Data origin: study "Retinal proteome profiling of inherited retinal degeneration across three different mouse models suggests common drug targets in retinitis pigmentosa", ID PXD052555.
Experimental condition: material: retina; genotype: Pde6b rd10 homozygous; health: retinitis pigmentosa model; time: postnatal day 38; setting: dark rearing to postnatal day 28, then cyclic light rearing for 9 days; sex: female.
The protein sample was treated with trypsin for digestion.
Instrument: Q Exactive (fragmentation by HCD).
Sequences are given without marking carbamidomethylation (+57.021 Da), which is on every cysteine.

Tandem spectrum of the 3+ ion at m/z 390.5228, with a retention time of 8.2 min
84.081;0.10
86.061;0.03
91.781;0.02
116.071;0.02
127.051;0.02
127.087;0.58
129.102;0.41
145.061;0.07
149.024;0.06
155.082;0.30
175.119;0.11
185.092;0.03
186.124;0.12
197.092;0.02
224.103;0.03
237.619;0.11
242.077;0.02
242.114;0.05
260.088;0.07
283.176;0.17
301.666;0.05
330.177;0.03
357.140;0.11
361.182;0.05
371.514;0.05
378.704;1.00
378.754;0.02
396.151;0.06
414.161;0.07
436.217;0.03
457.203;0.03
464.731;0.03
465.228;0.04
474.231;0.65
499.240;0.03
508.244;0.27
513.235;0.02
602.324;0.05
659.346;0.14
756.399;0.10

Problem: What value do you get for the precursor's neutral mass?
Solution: Mass (neutral) 1168.547 Da, computed as (m/z − 1.00728) × 3.

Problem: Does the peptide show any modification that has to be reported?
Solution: Yes. Modification(s): oxidation on P9.

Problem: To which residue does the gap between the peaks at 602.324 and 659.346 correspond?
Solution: The difference is 57.022, which corresponds to glycine (G), residue mass 57.021.

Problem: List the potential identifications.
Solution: GPSGDPGKP(+15.99)GER 0.90

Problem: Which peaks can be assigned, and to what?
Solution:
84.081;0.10 K-NH3 immonium
86.061;0.03 none
91.781;0.02 none
116.071;0.02 none
127.051;0.02 internal-SG-H2O
127.087;0.58 a2
129.102;0.41 none
145.061;0.07 internal-SG
149.024;0.06 none
155.082;0.30 b2
175.119;0.11 y1
185.092;0.03 internal-PS
186.124;0.12 internal-GK
197.092;0.02 none
224.103;0.03 b3-H2O
237.619;0.11 y4²⁺
242.077;0.02 internal-SGD-H2O
242.114;0.05 b3
260.088;0.07 internal-SGD
283.176;0.17 internal-PGK
301.666;0.05 y5²⁺
330.177;0.03 y6²⁺
357.140;0.11 internal-PSGD
361.182;0.05 y3
371.514;0.05 y11³⁺
378.704;1.00 y7²⁺
378.754;0.02 none
396.151;0.06 b5-H2O
414.161;0.07 b5
436.217;0.03 y8²⁺
457.203;0.03 y4-NH3
464.731;0.03 y9²⁺
465.228;0.04 y9²⁺ 13C
474.231;0.65 y4
499.240;0.03 y10-H2O²⁺
508.244;0.27 y10²⁺
513.235;0.02 none
602.324;0.05 y5
659.346;0.14 y6
756.399;0.10 y7